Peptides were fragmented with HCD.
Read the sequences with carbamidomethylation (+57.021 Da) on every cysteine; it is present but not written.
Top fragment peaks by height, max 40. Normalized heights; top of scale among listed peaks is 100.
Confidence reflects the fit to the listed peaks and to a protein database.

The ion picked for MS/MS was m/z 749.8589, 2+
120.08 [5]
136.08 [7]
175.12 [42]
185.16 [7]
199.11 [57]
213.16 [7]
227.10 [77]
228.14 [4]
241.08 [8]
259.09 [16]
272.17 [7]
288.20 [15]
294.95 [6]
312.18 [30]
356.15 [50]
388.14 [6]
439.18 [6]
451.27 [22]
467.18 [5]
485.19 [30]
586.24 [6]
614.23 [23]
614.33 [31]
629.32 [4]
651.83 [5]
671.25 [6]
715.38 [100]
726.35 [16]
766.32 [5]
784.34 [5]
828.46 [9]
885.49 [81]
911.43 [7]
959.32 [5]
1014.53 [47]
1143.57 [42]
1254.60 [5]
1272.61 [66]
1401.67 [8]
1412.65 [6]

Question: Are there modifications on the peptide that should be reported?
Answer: The answer is no.

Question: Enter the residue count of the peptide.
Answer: Residues: 12.

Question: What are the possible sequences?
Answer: PEEEEGITYYIR
Estimated probability: 99%
Alternatives: none

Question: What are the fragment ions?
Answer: imm. Y = 136.08; y1 = 175.12; a2 = 199.11; b2 = 227.10; internal EE-H2O = 241.08; internal EE = 259.09; y2 = 288.20; b3 = 356.15; internal EEE = 388.14; y3 = 451.27; b4-H2O = 467.18; b4 = 485.19; a5 = 586.24; b5 = 614.23; y4 = 614.33; b6 = 671.25; y5 = 715.38; b7-H2O = 766.32; b7 = 784.34; y6 = 828.46; y7 = 885.49; y8 = 1014.53; y9 = 1143.57; y10-H2O = 1254.60; y10 = 1272.61; y11 = 1401.67

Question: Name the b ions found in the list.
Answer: b2, b3, b4, b5, b6 and b7.

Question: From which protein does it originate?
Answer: Amyloid-beta A4 precursor protein-binding family A member 2 (APBA2, Q99767), residues 91 to 102.